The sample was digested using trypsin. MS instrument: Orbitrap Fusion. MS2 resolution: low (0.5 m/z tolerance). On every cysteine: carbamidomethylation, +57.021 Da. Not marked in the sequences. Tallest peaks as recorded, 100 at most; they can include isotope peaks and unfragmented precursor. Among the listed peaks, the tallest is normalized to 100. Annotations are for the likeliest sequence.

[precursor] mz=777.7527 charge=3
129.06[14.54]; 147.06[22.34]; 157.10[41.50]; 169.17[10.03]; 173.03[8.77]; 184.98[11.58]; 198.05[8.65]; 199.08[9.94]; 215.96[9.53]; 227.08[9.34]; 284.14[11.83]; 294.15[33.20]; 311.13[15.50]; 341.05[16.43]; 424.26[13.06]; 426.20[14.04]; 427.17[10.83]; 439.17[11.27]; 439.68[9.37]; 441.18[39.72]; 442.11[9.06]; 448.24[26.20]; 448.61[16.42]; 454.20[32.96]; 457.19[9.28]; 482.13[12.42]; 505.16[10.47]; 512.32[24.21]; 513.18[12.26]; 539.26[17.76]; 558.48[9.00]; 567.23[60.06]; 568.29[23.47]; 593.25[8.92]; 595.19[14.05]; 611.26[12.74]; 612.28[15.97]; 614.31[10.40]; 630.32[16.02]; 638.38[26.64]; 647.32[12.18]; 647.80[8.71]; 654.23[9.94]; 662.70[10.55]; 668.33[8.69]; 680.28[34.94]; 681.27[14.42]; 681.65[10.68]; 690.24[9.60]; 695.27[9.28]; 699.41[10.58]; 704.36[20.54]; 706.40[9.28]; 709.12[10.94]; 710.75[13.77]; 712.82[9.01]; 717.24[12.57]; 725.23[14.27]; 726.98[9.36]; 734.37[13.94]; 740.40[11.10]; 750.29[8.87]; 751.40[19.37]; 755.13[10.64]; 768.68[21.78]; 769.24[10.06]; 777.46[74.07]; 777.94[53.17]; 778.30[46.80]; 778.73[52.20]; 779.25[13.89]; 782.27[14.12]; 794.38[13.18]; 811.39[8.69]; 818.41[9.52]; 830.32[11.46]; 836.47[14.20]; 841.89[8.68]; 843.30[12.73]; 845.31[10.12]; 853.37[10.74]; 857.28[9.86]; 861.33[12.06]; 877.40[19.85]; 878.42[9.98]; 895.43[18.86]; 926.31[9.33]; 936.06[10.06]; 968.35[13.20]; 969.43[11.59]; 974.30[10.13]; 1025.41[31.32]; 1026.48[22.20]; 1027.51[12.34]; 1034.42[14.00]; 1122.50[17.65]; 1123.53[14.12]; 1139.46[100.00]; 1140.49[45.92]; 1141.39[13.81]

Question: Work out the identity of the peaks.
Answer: 1139.46 = y10 | 1140.49 = y10 isotope | 157.10 = a2 | 441.18 = y3 | 294.15 = y2 | 1025.41 = y9 or y19++ | 638.38 = b7 | 512.32 = y4 | 147.06 = y1 | 751.40 = b8 | 1122.50 = y10-NH3 | 129.06 = y1-H2O | 836.47 = a9 or y7-NH3 | 1123.53 = y10-NH3 isotope | 734.37 = y13++ | 968.35 = y8 | 611.26 = y5 | 853.37 = y7 | 442.11 = y3 isotope

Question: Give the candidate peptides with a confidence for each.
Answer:
* ALPEGGIIINTLNGDQNVAFFK (0.99)

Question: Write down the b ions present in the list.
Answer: b7 and b8.

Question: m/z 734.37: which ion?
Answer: The ion at m/z 734.37 is y13++, corresponding to the last 13 residues (NTLNGDQNVAFFK), charge 2+.

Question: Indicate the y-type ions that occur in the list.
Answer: y1, y2, y3, y4, y5, y7, y8, y10 and y13.